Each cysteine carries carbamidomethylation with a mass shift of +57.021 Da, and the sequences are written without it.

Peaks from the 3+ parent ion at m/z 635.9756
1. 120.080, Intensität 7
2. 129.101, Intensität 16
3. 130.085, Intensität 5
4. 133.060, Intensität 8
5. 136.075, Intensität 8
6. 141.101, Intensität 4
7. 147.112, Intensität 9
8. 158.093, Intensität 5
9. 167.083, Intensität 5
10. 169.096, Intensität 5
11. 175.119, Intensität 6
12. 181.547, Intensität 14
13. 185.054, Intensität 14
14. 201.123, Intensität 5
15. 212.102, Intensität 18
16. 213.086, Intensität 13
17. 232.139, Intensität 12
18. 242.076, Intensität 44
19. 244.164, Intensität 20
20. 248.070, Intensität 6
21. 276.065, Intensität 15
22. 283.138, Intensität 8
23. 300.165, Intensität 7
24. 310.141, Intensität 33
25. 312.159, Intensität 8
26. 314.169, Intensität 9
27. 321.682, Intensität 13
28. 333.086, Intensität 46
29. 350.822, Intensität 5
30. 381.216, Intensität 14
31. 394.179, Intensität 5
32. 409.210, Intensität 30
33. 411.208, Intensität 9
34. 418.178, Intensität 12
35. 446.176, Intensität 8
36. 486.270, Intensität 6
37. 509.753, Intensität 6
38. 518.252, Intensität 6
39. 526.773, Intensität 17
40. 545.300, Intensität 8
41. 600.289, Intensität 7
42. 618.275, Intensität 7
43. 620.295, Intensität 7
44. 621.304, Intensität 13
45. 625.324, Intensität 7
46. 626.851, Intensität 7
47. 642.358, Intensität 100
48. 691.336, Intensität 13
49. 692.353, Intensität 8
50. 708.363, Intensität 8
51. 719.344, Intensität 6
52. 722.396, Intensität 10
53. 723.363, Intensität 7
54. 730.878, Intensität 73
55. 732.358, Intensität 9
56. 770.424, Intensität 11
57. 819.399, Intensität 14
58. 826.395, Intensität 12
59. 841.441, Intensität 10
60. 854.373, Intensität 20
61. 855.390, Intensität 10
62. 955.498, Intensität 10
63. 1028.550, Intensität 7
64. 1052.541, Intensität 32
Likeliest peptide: DCGLPPDVPNAQPALEGR
Estimated probability: 0.99
Mods: only the fixed ones
Elemental formula: C80H128N24O28S
Precursor error: -0.0 ppm
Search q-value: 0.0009
Protein: Complement decay-accelerating factor (CD55, P08174)
Location: 35-52
Protein's organism: Homo sapiens
Observed mass: 1904.905 Da
Specificity: one end was not made by the enzyme
Order not fixed by the main ion series: D1-C2, P5-V8, A14-E16
Matched peaks: [(141.101, "internal PA-28"), (158.093, "y1-17"), (169.096, "internal PA"), (175.119, "y1"), (212.102, "internal PN"), (213.086, "internal PD"), (232.139, "y2"), (248.070, "a2"), (276.065, "b2"), (283.138, "internal PNA"), (310.141, "internal PPD"), (314.169, "internal ALE"), (321.682, "y6(2+)"), (333.086, "b3"), (409.210, "internal PPDV"), (418.178, "a4"), (446.176, "b4"), (526.773, "y10(2+)"), (545.300, "y5"), (625.324, "y6-17"), (642.358, "y6"), (730.878, "y14(2+)"), (770.424, "y7"), (841.441, "y8"), (854.373, "b8"), (955.498, "y9"), (1052.541, "y10")]

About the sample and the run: The sample analysed here came from Homo sapiens. Digestion: trypsin. MS instrument: Orbitrap Eclipse | fragmentation: HCD.